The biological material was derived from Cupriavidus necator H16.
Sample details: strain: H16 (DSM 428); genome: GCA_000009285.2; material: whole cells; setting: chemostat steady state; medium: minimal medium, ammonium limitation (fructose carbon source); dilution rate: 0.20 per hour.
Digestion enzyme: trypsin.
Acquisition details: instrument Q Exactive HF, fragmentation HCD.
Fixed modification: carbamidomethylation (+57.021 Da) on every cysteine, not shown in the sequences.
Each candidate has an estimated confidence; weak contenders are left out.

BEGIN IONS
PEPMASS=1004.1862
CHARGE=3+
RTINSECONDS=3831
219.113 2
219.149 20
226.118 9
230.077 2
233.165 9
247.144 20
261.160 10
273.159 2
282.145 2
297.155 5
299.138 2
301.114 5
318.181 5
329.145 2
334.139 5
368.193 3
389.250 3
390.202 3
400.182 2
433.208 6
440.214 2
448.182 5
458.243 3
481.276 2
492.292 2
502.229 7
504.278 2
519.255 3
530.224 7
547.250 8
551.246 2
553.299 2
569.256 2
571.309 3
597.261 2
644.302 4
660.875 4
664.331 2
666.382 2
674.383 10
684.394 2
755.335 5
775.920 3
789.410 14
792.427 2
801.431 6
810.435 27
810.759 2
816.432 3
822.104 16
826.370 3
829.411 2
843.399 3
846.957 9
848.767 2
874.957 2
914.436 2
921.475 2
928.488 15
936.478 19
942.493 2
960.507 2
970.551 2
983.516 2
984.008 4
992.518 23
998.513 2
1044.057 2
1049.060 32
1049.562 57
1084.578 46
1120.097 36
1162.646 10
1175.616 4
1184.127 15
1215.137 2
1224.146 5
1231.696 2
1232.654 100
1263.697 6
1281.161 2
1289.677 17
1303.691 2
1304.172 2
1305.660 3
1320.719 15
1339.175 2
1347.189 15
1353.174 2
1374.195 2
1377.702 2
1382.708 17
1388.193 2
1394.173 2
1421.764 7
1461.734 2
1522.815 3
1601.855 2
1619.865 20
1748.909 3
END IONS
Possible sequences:
- VFADNPQAALQYAATEGYLPLREFVAR [very strong]
PTMs: none
Formula: C138H208N36O40
Monoisotopic mass: 3009.5349 Da
Bonds covered: 14 of 26
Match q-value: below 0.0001
Source protein: PLP-dependent aminotransferase family protein (H16_A2662, Q0K8C9)
Residues the ladder does not order: V1-F2, T15-E16, G17-E23, F24-R27
Interpreted peaks:
- y4, 492.292
- y11++, 660.875
- y13++ +TE, 775.920
- y15++ +AA, 846.957
- y16++ +Y, 928.488
- y17++ +Q, 992.518
- y18++ +L, 1049.060
- y19++ +A, 1084.578
- y20++ +A, 1120.097
- y21++ +Q, 1184.127
- y22++ +P, 1232.654
- y23++ +N, 1289.677
- y24++ +D, 1347.189
- y25++ +A, 1382.708
- b2 +VF, 247.144
- b3 +A, 318.181
- b4 +D, 433.208
- b5 +N, 547.250
- b6 +P, 644.302
- b8 +QA, 843.399
- b9 +A, 914.436
- y8-NH3, 970.551
- y17-H2O++, 983.516
- y17-NH3++, 984.008
- y21-NH3++, 1175.616
- y22-NH3++, 1224.146
- y23-NH3++, 1281.161
- b5-NH3, 530.224
- b7-NH3, 755.335
- b8-NH3, 826.370
- b25-H2O++, 1374.195
- a2, 219.149
- a5, 519.255
- p-NH3+++, 998.513
- int FA, 219.113
- int PQ, 226.118
- int DN, 230.077
- int PQA, 297.155
- int ADN, 301.114
- int FAD, 334.139
- int PQAA, 368.193
- int FADN, 448.182
- int PQAAL, 481.276
- y18++ isotope, 1049.562